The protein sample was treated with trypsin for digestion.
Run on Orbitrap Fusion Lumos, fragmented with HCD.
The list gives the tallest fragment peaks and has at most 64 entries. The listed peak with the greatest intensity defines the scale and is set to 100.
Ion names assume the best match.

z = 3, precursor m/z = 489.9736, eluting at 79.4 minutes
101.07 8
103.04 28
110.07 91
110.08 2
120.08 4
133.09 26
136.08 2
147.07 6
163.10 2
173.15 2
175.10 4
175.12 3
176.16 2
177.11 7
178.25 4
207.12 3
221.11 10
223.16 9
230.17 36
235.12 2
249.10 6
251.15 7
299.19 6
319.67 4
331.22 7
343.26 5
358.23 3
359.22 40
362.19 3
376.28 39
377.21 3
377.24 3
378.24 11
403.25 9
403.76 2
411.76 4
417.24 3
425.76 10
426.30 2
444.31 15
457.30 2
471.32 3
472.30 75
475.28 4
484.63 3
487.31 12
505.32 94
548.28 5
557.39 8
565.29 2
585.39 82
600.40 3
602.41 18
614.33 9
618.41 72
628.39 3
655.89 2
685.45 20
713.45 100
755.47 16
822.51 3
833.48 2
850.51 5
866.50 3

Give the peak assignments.
* 101.07 = immonium Q
* 110.07 = immonium H
* 223.16 = int. HL-28
* 230.17 = intact tag
* 251.15 = int. HL
* 331.22 = a1
* 359.22 = b1
* 376.28 = y1
* 378.24 = y4(2+)
* 417.24 = b5-17(2+)
* 425.76 = b5(2+)
* 444.31 = a2
* 472.30 = b2
* 487.31 = y2-18
* 505.32 = y2
* 557.39 = a3
* 585.39 = b3
* 600.40 = y3-18
* 618.41 = y3
* 685.45 = a4
* 713.45 = b4
* 755.47 = y4
* 822.51 = a5
* 833.48 = b5-17
* 850.51 = b5
* 866.50 = y5-17

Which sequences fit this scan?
{"(+229.16)-EILQHLEK(+229.16)": "very high, 99%"}